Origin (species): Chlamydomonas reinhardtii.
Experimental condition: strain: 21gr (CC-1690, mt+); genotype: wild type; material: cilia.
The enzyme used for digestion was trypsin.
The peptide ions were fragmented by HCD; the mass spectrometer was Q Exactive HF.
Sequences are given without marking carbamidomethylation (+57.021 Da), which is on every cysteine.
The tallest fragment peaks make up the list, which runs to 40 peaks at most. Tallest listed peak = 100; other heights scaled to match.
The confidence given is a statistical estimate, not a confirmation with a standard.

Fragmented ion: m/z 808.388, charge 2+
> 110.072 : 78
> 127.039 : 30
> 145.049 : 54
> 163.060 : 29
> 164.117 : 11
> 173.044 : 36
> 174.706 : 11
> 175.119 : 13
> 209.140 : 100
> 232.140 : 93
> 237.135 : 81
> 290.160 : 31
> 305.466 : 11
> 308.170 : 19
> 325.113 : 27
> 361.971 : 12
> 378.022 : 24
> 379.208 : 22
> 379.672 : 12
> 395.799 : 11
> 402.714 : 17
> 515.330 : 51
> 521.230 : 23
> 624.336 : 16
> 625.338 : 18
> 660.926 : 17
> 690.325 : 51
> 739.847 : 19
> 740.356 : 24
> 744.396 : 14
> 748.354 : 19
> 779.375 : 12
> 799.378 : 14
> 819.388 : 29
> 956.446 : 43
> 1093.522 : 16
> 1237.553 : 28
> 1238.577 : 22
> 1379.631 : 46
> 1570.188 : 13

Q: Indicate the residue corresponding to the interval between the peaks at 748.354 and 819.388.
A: Observed difference: 71.034. Matching residue: alanine (A). Residue mass: 71.037.

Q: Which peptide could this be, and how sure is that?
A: HVAAGSHHAAGVSSDGR, 99%

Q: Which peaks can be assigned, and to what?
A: 175.119 [y1], 232.140 [y2], 521.230 [y5], 748.354 [y8], 819.388 [y9], 956.446 [y10], 1093.522 [y11], 1237.553 [y13], 1379.631 [y15], 690.325 [y15(2+)], 739.847 [y16(2+)], 237.135 [b2], 308.170 [b3], 379.208 [b4], 290.160 [b3-H2O], 779.375 [b8-H2O], 209.140 [a2], 799.378 [precursor-H2O(2+)], 110.072 [imm. H], 740.356 [y16(2+) iso1]